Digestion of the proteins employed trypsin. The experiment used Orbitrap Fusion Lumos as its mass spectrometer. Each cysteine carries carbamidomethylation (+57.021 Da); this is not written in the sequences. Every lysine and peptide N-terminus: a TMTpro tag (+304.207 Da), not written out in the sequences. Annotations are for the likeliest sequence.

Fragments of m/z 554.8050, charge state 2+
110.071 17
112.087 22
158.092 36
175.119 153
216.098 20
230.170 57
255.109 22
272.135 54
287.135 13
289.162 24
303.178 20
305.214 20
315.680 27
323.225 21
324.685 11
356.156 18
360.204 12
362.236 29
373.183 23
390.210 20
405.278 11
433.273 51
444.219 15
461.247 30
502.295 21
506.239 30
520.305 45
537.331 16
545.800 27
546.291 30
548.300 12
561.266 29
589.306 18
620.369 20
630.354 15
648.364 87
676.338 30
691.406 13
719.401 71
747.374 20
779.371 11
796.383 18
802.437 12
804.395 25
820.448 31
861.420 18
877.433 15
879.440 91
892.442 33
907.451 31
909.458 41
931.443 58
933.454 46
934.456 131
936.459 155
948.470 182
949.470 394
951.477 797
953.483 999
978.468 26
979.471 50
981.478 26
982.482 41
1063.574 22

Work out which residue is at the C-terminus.
Residue: arginine (R).

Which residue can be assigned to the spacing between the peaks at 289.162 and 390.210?
The spacing of 101.048 matches threonine (T), whose residue mass is 101.048.

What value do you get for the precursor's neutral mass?
The expression (m/z − 1.00728) × 2 evaluates to 1107.595 Da.

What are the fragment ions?
175.119 y1 +R
289.162 y2 +N
390.210 y3 +T
461.247 y4 +A
589.306 y5 +Q
676.338 y6 +S
747.374 y7 +A
362.236 b1 +G
433.273 b2 +A
520.305 b3 +S
648.364 b4 +Q
719.401 b5 +A
820.448 b6 +T
158.092 y1-NH3
272.135 y2-NH3
373.183 y3-NH3
444.219 y4-NH3
502.295 b3-H2O
630.354 b4-H2O
802.437 b6-H2O
405.278 a2
620.369 a4
691.406 a5
545.800 prec-H2O^2
546.291 prec-NH3^2
112.087 imm R-NH3
305.214 cleaved tag

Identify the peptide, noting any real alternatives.
GASQATNR
Reliability: 99%

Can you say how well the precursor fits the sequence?
The computed m/z is 554.8051; the error is therefore -0.3 ppm.

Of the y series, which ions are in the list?
y1, y2, y3, y4, y5, y6 and y7.